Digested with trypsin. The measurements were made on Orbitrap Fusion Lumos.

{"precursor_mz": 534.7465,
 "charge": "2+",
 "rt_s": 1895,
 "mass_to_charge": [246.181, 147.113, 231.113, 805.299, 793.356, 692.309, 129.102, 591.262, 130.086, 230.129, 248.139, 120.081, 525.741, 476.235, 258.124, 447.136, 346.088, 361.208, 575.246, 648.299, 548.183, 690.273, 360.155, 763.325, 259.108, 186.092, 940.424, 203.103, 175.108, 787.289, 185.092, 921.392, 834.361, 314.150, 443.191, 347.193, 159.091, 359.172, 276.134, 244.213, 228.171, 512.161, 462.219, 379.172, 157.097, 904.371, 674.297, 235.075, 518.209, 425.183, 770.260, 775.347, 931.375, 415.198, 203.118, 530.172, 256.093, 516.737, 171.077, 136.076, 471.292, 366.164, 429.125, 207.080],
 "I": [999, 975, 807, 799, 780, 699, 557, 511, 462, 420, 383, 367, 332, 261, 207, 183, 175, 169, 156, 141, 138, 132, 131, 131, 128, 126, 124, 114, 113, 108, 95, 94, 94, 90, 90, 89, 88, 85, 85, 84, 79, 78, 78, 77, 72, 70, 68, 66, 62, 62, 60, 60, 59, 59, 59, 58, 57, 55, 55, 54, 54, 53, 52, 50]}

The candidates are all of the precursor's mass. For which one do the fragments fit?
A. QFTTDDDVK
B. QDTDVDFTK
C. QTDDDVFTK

(A)
Matched b and y ion counts: 9 for A, 2 for B and 2 for C.

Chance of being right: 99%
Peak identities: Imm-F at 120.081, y1-H2O at 129.102, y1-NH3 at 130.086, y1 at 147.113, int. TT-CO at 175.108, int. TT-H2O at 185.092, int. TT at 203.103, y2-H2O at 228.171, y2 at 246.181, a2 at 248.139, b2-H2O at 258.124, b2-NH3 at 259.108, b2 at 276.134, int. DDD at 346.088, b3-H2O at 359.172, b3-NH3 at 360.155, y3 at 361.208, int. TDDD at 447.136, y4 at 476.235, precursor-H2O++ at 525.741, b5-H2O at 575.246, y5 at 591.262, y6-H2O at 674.297, b6-H2O at 690.273, y6 at 692.309, y7-H2O at 775.347, y7 at 793.356, b7-H2O at 805.299, b8-H2O at 904.371, y8 at 940.424
Further peaks fit a co-eluting peptide: M[Oxidation]SADWDAEK, charge 2, m/z 534.72; its peaks: b2 at 235.075, y3 at 347.193, y4 at 462.219, y5 at 648.299, y6 at 763.325, y7 at 834.361, y8 at 921.392